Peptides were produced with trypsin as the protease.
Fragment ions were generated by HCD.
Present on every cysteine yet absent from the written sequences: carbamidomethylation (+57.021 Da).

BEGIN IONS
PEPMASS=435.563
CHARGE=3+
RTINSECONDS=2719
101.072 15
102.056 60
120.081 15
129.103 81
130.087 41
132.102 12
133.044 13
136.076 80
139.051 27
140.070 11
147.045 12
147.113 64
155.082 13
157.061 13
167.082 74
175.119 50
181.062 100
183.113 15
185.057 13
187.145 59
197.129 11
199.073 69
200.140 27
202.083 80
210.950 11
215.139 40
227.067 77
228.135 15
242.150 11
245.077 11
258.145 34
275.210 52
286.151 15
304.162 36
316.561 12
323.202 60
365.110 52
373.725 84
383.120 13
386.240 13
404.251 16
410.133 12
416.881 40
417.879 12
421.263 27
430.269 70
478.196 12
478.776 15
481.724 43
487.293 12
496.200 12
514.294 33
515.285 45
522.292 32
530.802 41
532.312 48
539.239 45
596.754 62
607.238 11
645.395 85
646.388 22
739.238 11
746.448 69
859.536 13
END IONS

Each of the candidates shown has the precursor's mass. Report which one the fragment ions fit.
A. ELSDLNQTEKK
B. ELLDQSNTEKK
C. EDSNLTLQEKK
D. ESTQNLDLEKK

C: EDSNLTLQEKK. The number of matched b and y ions is 3 for A, 3 for B, 13 for C and 3 for D.

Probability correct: 99%
Interpreted peaks: 147.113 y1, 275.210 y2, 404.251 y3, 532.312 y4, 645.395 y5, 323.202 y5²⁺, 746.448 y6, 373.725 y6²⁺, 859.536 y7, 430.269 y7²⁺, 487.293 y8²⁺, 530.802 y9²⁺, 245.077 b2, 129.103 y1-H2O, 130.087 y1-NH3, 386.240 y3-H2O, 514.294 y4-H2O, 515.285 y4-NH3, 258.145 y4-NH3²⁺, 421.263 y7-H2O²⁺, 478.776 y8-NH3²⁺, 522.292 y9-NH3²⁺, 227.067 b2-H2O, 102.056 a1, 187.145 internal-LT-CO, 197.129 internal-LT-H2O, 200.140 internal-NL-CO, 202.083 internal-SN, 215.139 internal-LT, 228.135 internal-NL, 242.150 internal-LQ, 101.072 immonium Q